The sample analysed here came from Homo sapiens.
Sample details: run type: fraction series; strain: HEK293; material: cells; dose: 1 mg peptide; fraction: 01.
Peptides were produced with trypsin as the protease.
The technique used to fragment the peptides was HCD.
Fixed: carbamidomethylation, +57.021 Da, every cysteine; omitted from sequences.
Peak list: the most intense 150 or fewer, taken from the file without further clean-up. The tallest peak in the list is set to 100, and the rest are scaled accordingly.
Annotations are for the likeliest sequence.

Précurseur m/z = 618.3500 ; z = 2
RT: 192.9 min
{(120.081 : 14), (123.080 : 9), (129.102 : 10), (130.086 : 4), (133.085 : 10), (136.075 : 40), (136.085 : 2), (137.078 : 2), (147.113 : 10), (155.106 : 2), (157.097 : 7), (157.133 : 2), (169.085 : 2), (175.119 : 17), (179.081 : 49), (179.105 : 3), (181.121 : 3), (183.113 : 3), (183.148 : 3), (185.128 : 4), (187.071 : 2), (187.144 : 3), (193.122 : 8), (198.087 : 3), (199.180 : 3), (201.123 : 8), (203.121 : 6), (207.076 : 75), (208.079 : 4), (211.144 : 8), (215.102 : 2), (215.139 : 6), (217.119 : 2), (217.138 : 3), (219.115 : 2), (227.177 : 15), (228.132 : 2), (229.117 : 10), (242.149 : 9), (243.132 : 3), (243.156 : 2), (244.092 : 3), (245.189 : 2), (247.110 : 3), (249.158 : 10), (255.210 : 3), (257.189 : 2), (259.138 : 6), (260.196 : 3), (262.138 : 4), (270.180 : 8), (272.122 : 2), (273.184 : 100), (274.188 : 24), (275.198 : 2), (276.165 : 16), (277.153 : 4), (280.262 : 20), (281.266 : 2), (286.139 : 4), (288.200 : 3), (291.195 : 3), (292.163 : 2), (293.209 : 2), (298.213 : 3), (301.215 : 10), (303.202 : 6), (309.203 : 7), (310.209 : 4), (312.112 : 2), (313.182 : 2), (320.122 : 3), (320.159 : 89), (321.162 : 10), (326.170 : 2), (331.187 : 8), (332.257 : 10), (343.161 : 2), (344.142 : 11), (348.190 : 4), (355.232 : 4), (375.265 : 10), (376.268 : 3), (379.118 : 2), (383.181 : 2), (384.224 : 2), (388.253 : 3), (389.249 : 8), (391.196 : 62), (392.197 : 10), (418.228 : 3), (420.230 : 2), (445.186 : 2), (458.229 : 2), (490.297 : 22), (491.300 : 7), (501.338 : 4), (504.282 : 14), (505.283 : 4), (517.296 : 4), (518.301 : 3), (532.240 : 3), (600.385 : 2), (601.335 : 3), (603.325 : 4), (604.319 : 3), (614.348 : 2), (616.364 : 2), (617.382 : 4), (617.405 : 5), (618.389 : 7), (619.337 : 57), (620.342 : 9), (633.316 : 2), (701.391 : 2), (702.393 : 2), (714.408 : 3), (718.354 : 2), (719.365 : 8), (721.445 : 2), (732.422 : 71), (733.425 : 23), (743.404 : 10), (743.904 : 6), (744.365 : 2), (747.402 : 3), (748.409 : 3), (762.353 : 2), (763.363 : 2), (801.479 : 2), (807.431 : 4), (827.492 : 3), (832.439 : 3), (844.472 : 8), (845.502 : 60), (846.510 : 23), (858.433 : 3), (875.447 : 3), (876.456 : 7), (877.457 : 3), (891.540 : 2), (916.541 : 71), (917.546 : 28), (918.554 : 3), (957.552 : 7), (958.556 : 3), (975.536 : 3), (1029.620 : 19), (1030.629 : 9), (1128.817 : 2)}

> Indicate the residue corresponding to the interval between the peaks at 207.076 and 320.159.
For a gap of 113.083, the match is leucine or isoleucine (L/I), with residue mass 113.084.

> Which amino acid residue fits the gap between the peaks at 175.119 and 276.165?
The spacing comes out at 101.046. That corresponds to threonine (T), residue mass 101.048.

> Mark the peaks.
175.119 y1 +R | 276.165 y2 +T | 389.249 y3 +L | 490.297 y4 +T | 732.422 y6 +LE | 845.502 y7 +L | 916.541 y8 +A | 1029.620 y9 +L | 207.076 b1 +[+43.0058]-Y | 320.159 b2 +L | 391.196 b3 +A | 504.282 b4 +L | 259.138 y2-17 | 714.408 y6-18 | 827.492 y7-18 | 179.081 a1 | 292.163 a2 | 157.133 int(LA-28) | 185.128 int(LA) | 187.144 int(TL-28) | 215.139 int(TL) | 243.132 int(LE) | 298.213 int(LAL) | 136.075 immonium Y | 137.078 immonium Y 13C | 208.079 b1 13C | 321.162 b2 13C | 392.197 b3 13C | 491.300 y4 13C | 505.283 b4 13C | 733.425 y6 13C | 846.510 y7 13C | 917.546 y8 13C | 918.554 y8 13C2 | 1030.629 y9 13C

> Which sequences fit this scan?
[+43.0058]-YLALLETLTR - almost certain

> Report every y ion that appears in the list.
y1, y2, y3, y4, y6, y7, y8 and y9.